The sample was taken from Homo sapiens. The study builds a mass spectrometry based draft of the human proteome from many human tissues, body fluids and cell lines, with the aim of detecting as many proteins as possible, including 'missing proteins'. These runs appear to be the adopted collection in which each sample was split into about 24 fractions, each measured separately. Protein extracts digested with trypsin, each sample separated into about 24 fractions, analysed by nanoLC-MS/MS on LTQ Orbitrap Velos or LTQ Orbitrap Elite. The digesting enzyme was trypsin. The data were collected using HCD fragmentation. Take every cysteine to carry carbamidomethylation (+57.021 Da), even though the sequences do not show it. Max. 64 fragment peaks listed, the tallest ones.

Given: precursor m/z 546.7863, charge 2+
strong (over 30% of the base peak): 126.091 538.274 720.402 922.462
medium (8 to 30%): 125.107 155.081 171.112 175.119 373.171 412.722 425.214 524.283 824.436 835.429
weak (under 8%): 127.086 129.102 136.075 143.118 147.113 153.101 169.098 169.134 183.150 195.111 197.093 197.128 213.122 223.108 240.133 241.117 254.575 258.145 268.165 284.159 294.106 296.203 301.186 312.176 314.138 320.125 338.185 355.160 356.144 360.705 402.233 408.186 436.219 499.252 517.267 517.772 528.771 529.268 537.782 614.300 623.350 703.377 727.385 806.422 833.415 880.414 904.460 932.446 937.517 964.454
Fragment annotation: y1 +R at 175.119; y2 +Y at 338.185; y3 +S at 425.214; y4 +V at 524.283; y5 +V at 623.350; y5^2+ at 312.176; y6 +P at 720.402; y6^2+ at 360.705; y7 +D at 835.429; y8 +S at 922.462; b1 +[Acetyl]-K at 171.112; b2 +S at 258.145; b3 +D at 373.171; y3-17 at 408.186; y6-17 at 703.377; b2-18 at 240.133; b2-17 at 241.117; b3-18 at 355.160; b3-17 at 356.144; a1 at 143.118; parent-18^2+ at 537.782; parent-17^2+ at 538.274; PV-28 internal at 169.134; PV internal at 197.128; Y immonium at 136.075
Leading candidate: [Acetyl]-KSDPVVSYR (99%)
Modified residues: acetylation on the N-terminus
Theoretical neutral mass: 1091.5611 Da
Taxon: Homo sapiens
Measured neutral mass: 1091.558 Da
Residues the ladder does not order: none